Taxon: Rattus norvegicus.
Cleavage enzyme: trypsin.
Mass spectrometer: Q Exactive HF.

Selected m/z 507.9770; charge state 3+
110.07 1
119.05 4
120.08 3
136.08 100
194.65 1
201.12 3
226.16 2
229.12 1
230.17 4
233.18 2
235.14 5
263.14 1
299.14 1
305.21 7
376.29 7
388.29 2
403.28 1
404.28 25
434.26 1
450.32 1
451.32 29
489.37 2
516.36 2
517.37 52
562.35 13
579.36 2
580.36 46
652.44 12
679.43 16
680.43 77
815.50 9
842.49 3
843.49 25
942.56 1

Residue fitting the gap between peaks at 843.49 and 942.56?
They sit 99.07 apart, and that matches valine (V) (residue mass 99.07).

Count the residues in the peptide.
It contains 7 residues.

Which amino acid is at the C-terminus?
K, lysine.

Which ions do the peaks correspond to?
mz,ion
451.32,y_1 +K[TMTpro]
226.16,y_1²⁺
580.36,y_2 +E
679.43,y_3 +V
842.49,y_4 +Y
404.28,b_1 +[TMTpro]-V
517.37,b_2 +L
680.43,b_3 +Y
843.49,b_4 +Y
942.56,b_5 +V
562.35,y_2-H2O
376.29,a_1
489.37,a_2
652.44,a_3
815.50,a_4
201.12,VE-CO internal
229.12,VE internal
235.14,YV-CO internal
263.14,YV internal
136.08,immonium Y
305.21,intact tag

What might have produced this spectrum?
[TMTpro]-VLYYVEK[TMTpro]
How sure: firm

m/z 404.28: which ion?
The ion b_1 gives the peak at m/z 404.28; it corresponds to the first residue (V), charge 1+.

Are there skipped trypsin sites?
No missed cleavages.

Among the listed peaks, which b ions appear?
b1, b2, b3, b4 and b5.